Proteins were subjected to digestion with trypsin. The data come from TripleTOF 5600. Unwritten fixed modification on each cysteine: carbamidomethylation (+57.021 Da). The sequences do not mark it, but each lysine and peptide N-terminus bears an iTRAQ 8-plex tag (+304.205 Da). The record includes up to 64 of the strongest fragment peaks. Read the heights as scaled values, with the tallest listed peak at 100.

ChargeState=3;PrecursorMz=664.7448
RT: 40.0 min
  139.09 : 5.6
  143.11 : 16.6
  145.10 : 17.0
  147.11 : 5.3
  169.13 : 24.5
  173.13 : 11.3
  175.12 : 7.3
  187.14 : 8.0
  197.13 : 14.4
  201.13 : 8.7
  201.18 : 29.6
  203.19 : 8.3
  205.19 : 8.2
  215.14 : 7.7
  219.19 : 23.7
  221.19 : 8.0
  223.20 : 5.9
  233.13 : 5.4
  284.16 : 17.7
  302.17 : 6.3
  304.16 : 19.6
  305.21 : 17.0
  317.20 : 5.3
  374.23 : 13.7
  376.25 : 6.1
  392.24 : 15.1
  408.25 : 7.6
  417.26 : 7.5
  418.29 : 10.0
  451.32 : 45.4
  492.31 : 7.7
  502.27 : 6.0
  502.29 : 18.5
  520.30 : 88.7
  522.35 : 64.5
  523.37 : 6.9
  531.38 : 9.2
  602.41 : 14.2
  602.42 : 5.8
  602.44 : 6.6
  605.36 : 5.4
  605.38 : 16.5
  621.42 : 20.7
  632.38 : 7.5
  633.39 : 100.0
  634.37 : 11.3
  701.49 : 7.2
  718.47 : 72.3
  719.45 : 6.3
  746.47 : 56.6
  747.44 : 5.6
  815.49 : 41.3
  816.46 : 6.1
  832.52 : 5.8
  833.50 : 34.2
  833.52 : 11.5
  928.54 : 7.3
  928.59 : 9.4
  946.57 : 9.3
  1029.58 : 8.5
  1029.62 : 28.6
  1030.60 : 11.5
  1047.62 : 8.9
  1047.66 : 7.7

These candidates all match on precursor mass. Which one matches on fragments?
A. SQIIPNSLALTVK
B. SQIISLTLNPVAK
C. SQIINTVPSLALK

Final answer: B, SQIISLTLNPVAK. A count of matched b and y ions gives 5 for A, 12 for B and 5 for C.

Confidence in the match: high
What each peak is: 451.32 [y1], 522.35 [y2], 621.42 [y3], 718.47 [y4], 832.52 [y5], 392.24 [b1], 520.30 [b2], 633.39 [b3], 746.47 [b4], 833.50 [b5], 946.57 [b6], 1047.62 [b7], 408.25 [y5-NH3++], 502.29 [b2-H2O], 815.49 [b5-H2O], 816.46 [b5-NH3], 1029.62 [b7-H2O], 1030.60 [b7-NH3], 492.31 [a2], 605.38 [a3], 187.14 [LT-CO internal], 215.14 [LT internal], 284.16 [SLT-H2O internal], 302.17 [SLT internal], 305.21 [whole tag]